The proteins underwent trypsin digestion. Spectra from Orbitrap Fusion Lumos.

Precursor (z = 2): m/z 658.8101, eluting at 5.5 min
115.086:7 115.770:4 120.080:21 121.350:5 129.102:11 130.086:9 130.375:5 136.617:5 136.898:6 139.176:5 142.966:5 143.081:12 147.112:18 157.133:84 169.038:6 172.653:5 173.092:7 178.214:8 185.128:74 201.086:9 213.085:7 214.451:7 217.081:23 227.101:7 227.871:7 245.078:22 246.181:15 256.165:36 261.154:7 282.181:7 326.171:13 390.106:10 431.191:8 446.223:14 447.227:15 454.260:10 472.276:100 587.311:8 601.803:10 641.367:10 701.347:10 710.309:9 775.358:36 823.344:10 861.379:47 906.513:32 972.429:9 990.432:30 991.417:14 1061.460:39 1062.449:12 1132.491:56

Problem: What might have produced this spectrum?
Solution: ALAAEC[+57.0215]NDPEVK
Estimated probability: 0.99

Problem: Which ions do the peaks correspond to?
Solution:
  472.276 y(4)
  157.133 a(2)
  185.128 b(2)
  1132.491 y(10)
  861.379 y(7)
  1061.460 y(9)
  256.165 b(3)
  147.112 y(1)
  246.181 y(2)
  326.171 internal PEV
  143.081 internal AA
  129.102 y(1)-H2O
  701.347 y(6)
  390.106 internal C[+57.0215]ND
  201.086 internal AE
  130.086 y(1)-NH3
  431.191 y(7)(2+)
  115.086 internal AA-CO
  173.092 internal AE-CO
  213.085 internal DP
  227.101 internal PE

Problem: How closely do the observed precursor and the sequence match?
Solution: The error is -1.6 ppm, given a calculated m/z of 658.8112.